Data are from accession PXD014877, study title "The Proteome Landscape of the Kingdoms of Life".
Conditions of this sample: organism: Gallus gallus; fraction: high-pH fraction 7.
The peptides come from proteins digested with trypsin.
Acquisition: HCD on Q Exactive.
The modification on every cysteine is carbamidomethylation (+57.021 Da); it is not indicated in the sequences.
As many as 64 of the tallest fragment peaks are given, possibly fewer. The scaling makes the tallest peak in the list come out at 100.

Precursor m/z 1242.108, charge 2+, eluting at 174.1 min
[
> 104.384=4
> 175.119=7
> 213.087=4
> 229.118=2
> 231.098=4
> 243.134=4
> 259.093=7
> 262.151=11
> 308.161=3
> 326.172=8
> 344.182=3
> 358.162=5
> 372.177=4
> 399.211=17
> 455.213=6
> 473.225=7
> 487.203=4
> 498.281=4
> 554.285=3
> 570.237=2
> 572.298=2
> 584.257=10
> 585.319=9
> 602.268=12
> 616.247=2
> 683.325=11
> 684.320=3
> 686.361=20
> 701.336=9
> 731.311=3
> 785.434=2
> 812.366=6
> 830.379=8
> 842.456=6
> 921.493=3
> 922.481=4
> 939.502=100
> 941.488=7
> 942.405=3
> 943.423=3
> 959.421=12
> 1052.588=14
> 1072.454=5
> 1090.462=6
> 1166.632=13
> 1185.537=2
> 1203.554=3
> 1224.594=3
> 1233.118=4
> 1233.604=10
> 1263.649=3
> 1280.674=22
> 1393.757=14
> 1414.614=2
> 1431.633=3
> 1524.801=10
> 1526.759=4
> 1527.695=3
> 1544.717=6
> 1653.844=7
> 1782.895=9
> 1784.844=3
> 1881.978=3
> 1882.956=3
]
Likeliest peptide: ETIEEVEEMLNNLPGVTSVHSR
Est. probability: 99%
Other candidates: none found
Mods: none
Theoretical neutral mass: 2482.2010 Da
Explained intensity: 89%
Protein match: 26S proteasome non-ATPase regulatory subunit 13 (PSMD13, P84169)
Location: 133-154
Measured neutral mass: 2482.201 Da
Order taken from the database: E1-T2, T17-S18
Peaks accounted for: {"y1": 175.119, "b2-18": 213.087, "EV internal": 229.118, "b2": 231.098, "IE internal": 243.134, "EE internal": 259.093, "y2": 262.151, "b3-18": 326.172, "b3": 344.182, "EEV internal": 358.162, "IEE internal": 372.177, "y3": 399.211, "b4-18": 455.213, "b4": 473.225, "EEVE internal": 487.203, "y4": 498.281, "b5-18": 584.257, "b5": 602.268, "b6-18": 683.325, "y6": 686.361, "b6": 701.336, "y7": 785.434, "b7-18": 812.366, "b7": 830.379, "y8": 842.456, "y9-18": 921.493, "y9-17": 922.481, "y9": 939.502, "y17^2+": 941.488, "b8": 959.421, "y10": 1052.588, "b9-18": 1072.454, "b9": 1090.462, "y11": 1166.632, "b10-18": 1185.537, "b10": 1203.554, "p-17^2+": 1233.604, "y12-17": 1263.649, "y12": 1280.674, "y13": 1393.757, "b12-17": 1414.614, "b12": 1431.633, "y14": 1524.801, "b13-17": 1527.695, "b13": 1544.717, "y15": 1653.844, "y16": 1782.895}